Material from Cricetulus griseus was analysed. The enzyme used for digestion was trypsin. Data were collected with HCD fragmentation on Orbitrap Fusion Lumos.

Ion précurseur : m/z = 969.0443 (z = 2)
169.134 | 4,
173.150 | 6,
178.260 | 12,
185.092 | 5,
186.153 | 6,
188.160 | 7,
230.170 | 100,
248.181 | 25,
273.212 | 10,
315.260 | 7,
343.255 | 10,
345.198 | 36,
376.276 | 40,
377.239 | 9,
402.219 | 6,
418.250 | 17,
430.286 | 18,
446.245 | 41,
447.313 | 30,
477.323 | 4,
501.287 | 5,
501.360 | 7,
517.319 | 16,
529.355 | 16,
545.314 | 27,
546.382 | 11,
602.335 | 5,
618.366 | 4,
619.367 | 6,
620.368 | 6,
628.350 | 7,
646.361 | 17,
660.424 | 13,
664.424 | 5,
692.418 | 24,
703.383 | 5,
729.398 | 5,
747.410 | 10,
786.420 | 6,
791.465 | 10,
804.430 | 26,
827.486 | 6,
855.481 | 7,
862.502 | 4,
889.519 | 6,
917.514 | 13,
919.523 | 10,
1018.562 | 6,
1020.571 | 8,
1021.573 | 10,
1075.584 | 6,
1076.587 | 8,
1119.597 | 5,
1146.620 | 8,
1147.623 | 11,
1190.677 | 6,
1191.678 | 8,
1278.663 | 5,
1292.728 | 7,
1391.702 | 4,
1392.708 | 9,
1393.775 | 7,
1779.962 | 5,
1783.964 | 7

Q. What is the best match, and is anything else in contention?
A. [TMT6plex]-DTVTTGLTGAMNVAK[TMT6plex] (0.99)

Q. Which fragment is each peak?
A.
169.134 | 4 none,
173.150 | 6 none,
178.260 | 12 none,
185.092 | 5 none,
186.153 | 6 none,
188.160 | 7 none,
230.170 | 100 tag ion,
248.181 | 25 none,
273.212 | 10 none,
315.260 | 7 none,
343.255 | 10 none,
345.198 | 36 b1,
376.276 | 40 y1,
377.239 | 9 none,
402.219 | 6 none,
418.250 | 17 a2,
430.286 | 18 y2-NH3,
446.245 | 41 b2,
447.313 | 30 y2,
477.323 | 4 none,
501.287 | 5 none,
501.360 | 7 none,
517.319 | 16 a3,
529.355 | 16 y3-NH3,
545.314 | 27 b3,
546.382 | 11 y3,
602.335 | 5 none,
618.366 | 4 a4,
619.367 | 6 none,
620.368 | 6 none,
628.350 | 7 b4-H2O,
646.361 | 17 b4,
660.424 | 13 y4,
664.424 | 5 none,
692.418 | 24 none,
703.383 | 5 none,
729.398 | 5 b5-H2O,
747.410 | 10 b5,
786.420 | 6 b6-H2O,
791.465 | 10 y5,
804.430 | 26 b6,
827.486 | 6 none,
855.481 | 7 none,
862.502 | 4 y6,
889.519 | 6 a7,
917.514 | 13 b7,
919.523 | 10 y7,
1018.562 | 6 b8,
1020.571 | 8 y8,
1021.573 | 10 y8 13C,
1075.584 | 6 b9,
1076.587 | 8 b9 13C,
1119.597 | 5 none,
1146.620 | 8 b10,
1147.623 | 11 b10 13C,
1190.677 | 6 y10,
1191.678 | 8 y10 13C,
1278.663 | 5 none,
1292.728 | 7 none,
1391.702 | 4 b12,
1392.708 | 9 none,
1393.775 | 7 none,
1779.962 | 5 none,
1783.964 | 7 none

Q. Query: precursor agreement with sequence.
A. +1.8 ppm, based on a calculated m/z of 969.0425.

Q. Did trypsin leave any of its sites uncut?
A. No missed sites.

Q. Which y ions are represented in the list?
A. y1, y2, y3, y4, y5, y6, y7, y8 and y10.